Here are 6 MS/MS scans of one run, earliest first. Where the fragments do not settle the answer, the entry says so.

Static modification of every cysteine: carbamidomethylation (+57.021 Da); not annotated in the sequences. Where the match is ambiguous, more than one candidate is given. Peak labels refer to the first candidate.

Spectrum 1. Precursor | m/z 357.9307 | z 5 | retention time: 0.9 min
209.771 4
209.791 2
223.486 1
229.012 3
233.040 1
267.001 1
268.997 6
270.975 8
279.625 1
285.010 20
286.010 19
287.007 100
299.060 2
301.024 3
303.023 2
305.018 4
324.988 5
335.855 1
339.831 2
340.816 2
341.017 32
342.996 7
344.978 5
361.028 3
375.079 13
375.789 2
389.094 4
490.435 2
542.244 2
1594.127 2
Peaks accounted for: no assignments
Sequences that fit: unidentified

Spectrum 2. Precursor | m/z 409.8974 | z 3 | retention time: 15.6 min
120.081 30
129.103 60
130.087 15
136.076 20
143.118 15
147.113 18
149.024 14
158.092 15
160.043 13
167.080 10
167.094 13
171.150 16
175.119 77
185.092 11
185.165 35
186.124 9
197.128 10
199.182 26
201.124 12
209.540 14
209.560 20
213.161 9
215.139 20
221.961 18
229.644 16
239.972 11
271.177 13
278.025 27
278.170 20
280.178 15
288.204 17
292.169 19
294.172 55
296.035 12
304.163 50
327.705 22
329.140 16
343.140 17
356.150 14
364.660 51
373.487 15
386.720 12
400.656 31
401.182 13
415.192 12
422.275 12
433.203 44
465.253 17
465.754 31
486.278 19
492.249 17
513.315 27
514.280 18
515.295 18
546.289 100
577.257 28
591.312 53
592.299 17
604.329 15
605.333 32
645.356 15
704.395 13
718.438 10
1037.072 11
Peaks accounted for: {"y1-NH3": 158.092, "y1": 175.119, "b5++": 292.169, "y2": 304.163, "y3-H2O": 415.192, "b4-CH4SO": 422.275, "y3": 433.203, "b4": 486.278, "y4": 546.289, "y5": 645.356}
Sequences that fit:
1. LKM[Oxidation]PPVLEER | very likely, 90%
Precursor mass error: +0.9 ppm
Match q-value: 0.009

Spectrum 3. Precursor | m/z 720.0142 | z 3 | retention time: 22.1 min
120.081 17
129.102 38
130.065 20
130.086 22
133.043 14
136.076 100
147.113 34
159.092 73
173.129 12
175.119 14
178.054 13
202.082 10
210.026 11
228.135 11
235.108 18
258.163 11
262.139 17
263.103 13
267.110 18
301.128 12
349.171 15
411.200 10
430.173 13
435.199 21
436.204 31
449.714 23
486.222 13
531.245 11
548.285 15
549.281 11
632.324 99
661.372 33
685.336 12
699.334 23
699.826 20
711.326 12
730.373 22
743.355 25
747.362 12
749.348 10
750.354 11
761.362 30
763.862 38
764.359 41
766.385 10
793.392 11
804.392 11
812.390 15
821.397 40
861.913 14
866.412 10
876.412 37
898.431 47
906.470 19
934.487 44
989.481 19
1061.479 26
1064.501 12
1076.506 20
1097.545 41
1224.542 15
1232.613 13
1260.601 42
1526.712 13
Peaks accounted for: {"y1-H2O": 129.102, "y1-NH3": 130.086, "immonium C(cam)": 133.043, "immonium Y": 136.076, "y1": 147.113, "y2": 262.139, "internal HE": 267.110, "internal YH": 301.128, "y3": 349.171, "b6++": 411.200, "internal YHE": 430.173, "b3": 435.199, "y4": 436.204, "y8++": 449.714, "internal PVSSD": 486.222, "y9++": 531.245, "b4": 548.285, "b8++": 549.281, "y6": 632.324, "b5": 661.372, "b10++": 699.334, "y7-H2O": 743.355, "y12++": 749.348, "y7": 761.362, "b11++": 763.862, "b11++ isotope": 764.359, "b12++": 812.390, "b6": 821.397, "b13++": 861.913, "y8": 898.431, "b7": 934.487, "y9": 1061.479, "b8": 1097.545, "y10": 1224.542, "a9": 1232.613, "b9": 1260.601, "b11": 1526.712}
Sequences that fit:
1. RYDLLCLYYHEPVSSDK | near certain, 99%
Precursor mass error: +0.3 ppm
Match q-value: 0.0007

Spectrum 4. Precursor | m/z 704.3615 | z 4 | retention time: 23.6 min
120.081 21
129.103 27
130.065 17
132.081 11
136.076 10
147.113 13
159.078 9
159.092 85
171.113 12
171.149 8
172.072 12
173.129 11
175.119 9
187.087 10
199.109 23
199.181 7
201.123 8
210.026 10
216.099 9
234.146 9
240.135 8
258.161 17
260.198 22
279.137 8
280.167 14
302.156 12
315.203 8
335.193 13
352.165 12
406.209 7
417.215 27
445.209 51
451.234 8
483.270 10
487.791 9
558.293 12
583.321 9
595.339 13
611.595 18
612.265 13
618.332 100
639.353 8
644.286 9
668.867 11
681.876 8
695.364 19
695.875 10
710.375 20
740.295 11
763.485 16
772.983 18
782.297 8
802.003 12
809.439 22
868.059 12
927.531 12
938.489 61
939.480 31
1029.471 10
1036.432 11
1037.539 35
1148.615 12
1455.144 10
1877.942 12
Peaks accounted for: no assignments
Sequences that fit: no reliable match

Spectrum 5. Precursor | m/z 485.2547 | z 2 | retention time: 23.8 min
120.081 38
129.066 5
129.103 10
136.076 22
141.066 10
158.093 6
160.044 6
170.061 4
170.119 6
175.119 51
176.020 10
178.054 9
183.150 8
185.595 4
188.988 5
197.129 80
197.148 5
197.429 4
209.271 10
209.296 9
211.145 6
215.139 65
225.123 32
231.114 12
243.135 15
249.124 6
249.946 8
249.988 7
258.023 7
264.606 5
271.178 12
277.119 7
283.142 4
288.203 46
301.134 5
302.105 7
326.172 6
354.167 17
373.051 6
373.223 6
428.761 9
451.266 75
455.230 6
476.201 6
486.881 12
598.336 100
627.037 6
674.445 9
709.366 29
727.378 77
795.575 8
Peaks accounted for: {"immonium F": 120.081, "immonium Y": 136.076, "y1-NH3": 158.093, "y1": 175.119, "a2": 215.139, "b2-H2O": 225.123, "b2": 243.135, "internal EF-CO": 249.124, "y2-NH3": 271.178, "internal EF": 277.119, "y2": 288.203, "b3-H2O": 354.167, "y3": 451.266, "y4": 598.336, "y5-H2O": 709.366, "y5": 727.378}
Sequences that fit:
1. ELEFYLR | very likely, 90%
Precursor mass error: -1.9 ppm
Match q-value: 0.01

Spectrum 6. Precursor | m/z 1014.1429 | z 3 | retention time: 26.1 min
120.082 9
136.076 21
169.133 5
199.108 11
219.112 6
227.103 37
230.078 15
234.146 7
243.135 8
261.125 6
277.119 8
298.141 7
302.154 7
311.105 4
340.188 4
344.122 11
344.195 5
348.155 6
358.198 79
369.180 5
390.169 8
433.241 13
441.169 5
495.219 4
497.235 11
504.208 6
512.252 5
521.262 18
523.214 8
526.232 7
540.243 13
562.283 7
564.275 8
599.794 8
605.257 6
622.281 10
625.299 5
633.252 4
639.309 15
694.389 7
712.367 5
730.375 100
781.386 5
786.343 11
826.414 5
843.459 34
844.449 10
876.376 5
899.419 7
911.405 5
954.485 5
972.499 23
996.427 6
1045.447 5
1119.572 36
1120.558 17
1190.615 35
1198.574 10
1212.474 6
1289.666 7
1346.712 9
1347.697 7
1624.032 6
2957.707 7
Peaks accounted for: {"immonium F": 120.082, "immonium Y": 136.076, "internal AF": 219.112, "b2": 230.078, "y2": 234.146, "internal LE": 243.135, "internal M[Oxidation]L": 261.125, "internal FE": 277.119, "internal PAE": 298.141, "internal M[Oxidation]Y": 311.105, "internal ELP": 340.188, "b3": 344.122, "y3-H2O": 344.195, "internal AFE": 348.155, "internal PAEA": 369.180, "internal M[Oxidation]LE": 390.169, "y4": 433.241, "b4": 441.169, "internal PAEAQ": 497.235, "b5-NH3": 523.214, "b5": 540.243, "y5": 562.283, "b6-NH3": 622.281, "b6": 639.309, "y7-H2O": 712.367, "y7": 730.375, "b7": 786.343, "y8": 843.459, "b8": 899.419, "y9-H2O": 954.485, "y9": 972.499, "y10": 1119.572, "y11": 1190.615, "y12": 1289.666, "y13": 1346.712}
Sequences that fit:
1. DNNPVVM[Oxidation]LENELM[Oxidation]YGVAFELPAEAQSK | near certain, 99%
Precursor mass error: -4.5 ppm
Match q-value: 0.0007

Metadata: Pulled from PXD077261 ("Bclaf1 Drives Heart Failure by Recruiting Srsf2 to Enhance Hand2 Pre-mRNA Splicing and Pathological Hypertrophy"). In terms of species, the sample is from Mus musculus. The protein sample was treated with trypsin for digestion. Acquisition details: instrument Q Exactive, fragmentation HCD.